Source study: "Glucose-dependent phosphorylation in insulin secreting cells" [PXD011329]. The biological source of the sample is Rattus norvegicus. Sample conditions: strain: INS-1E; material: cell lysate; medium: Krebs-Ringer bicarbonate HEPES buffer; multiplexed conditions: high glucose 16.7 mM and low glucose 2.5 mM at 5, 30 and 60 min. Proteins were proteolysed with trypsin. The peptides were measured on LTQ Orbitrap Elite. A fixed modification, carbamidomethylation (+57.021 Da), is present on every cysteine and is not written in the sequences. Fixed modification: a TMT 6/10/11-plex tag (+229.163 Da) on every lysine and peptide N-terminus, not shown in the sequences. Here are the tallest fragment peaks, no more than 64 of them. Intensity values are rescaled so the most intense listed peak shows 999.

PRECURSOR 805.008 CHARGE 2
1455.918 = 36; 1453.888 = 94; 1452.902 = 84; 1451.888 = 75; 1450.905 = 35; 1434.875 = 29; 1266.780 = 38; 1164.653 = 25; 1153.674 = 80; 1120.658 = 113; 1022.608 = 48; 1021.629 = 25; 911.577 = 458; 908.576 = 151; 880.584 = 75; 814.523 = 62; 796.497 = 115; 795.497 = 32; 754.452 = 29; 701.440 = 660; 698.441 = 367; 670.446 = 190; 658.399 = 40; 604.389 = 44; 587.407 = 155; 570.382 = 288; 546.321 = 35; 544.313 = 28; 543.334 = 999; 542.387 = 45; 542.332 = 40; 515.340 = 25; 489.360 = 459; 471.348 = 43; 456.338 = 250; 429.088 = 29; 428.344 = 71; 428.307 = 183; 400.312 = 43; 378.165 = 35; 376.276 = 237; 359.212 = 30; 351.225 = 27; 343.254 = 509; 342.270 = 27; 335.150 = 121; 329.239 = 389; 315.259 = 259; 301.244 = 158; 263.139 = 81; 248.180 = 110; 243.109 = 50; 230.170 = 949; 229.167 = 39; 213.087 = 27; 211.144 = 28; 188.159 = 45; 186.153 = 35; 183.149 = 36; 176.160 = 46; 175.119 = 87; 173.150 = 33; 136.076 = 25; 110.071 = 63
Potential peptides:
1. LINQPLPDLK | confident
Mods: only the fixed ones; Calculated monoisotopic mass: 1608.0016 Da; Backbone bonds with an ion: 9 of 9; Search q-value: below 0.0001; Species: Rattus norvegicus; Precursor neutral mass: 1608.001 Da; Residues the ladder does not order: none
Peak annotations:
- PL-CO internal, 183.15
- PL internal, 211.14
- PD internal, 213.09
- intact tag, 230.17
- NQ internal, 243.11
- a1, 315.26
- b1, 343.25
- y1, 376.28
- a2, 428.34
- b2, 456.34
- y2-H2O, 471.35
- y2, 489.36
- a3, 542.39
- b3, 570.38
- y3, 604.39
- a4, 670.45
- b4, 698.44
- y4, 701.44
- b5, 795.50
- p-NH3++, 796.50
- y5, 814.52
- a6, 880.58
- b6, 908.58
- y6, 911.58
- y7-H2O, 1021.63
- y7-NH3, 1022.61
- b8, 1120.66
- y8, 1153.67